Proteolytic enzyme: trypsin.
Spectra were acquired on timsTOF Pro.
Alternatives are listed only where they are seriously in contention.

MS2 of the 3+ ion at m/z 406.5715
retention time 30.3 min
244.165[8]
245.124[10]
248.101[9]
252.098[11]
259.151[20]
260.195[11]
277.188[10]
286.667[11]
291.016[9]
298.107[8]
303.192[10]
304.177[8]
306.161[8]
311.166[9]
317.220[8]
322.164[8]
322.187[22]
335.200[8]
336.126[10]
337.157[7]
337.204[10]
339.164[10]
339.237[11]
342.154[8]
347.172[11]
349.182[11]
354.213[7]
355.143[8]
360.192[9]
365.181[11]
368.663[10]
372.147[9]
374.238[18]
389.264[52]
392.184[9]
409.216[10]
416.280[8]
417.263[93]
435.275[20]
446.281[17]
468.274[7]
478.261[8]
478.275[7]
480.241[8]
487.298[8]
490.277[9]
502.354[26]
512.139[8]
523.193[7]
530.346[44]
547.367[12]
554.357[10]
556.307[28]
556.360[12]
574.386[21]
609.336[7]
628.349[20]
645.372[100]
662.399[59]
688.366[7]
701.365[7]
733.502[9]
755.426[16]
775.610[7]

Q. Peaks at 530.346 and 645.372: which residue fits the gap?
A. The observed gap, 115.026, agrees with the residue mass of aspartate (D), 115.027.

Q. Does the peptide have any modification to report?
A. The answer is no.

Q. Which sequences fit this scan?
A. RFLLDQAGVAK - 99%

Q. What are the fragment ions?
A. b5 at 645.372, b3 at 417.263, a3 at 389.264, b4 at 530.346, y6-NH3 at 556.307, a4 at 502.354, b5-NH3 at 628.349, y4 at 374.238, b6-H2O at 755.426, b2 at 304.177, y3 at 317.220, y7 at 688.366

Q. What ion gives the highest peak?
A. What appears at m/z 645.372 is b5, namely the first 5 residues (RFLLD), charge 1+.

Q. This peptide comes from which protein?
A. Alanine--tRNA ligase (alaS, Q9A5C1), residues 712 to 722.

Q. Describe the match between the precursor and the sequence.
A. By calculation the m/z is 406.5715, which means an error of -0.1 ppm.

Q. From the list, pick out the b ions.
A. b2, b3, b4 and b5.